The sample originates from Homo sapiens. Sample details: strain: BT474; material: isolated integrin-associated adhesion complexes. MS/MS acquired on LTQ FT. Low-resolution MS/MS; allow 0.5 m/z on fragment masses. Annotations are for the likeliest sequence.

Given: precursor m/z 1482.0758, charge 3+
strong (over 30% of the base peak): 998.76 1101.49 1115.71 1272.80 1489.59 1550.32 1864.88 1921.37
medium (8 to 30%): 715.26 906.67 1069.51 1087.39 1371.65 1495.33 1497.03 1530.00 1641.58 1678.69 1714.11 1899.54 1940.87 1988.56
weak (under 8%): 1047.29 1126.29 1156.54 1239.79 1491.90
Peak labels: nothing assigned
Interpretation: no reliable match